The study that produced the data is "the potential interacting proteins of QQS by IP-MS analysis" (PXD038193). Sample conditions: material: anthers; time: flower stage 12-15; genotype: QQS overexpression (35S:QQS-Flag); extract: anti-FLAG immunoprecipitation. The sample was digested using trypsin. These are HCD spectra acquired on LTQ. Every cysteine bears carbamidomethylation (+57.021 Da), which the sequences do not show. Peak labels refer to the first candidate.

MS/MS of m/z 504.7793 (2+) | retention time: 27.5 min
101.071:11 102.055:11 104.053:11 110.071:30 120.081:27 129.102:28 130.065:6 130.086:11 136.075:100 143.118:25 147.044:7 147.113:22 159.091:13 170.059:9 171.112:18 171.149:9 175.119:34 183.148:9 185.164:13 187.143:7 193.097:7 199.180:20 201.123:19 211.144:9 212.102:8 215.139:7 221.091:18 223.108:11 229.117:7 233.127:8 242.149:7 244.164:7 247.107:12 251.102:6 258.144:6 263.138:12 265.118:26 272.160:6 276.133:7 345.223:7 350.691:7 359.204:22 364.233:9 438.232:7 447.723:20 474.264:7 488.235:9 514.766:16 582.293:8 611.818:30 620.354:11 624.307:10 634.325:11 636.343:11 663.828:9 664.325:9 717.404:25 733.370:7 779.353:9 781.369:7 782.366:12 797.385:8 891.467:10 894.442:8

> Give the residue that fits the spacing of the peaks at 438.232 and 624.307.
A difference of 186.075 is observed; it matches tryptophan (W), residue mass 186.079.

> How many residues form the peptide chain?
Peptide length = 8 residues.

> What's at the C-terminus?
K, that is, lysine.

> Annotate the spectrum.
immonium Y (136.075), y1-H2O (129.102), a2 (143.118), y1 (147.113), b2 (171.112), immonium W (159.091), immonium Q (101.071), y1-NH3 (130.086), y7-H2O (891.467), y4 (624.307), a3 (244.164), y3 (438.232), b3 (272.160), y2-NH3 (258.144)

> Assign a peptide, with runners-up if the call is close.
VATLWYQK - 0.99

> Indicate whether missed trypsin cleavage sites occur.
None were missed.

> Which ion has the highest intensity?
The ion at m/z 136.075 is immonium Y, corresponding to the immonium ion of tyrosine.

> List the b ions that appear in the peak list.
b2 and b3.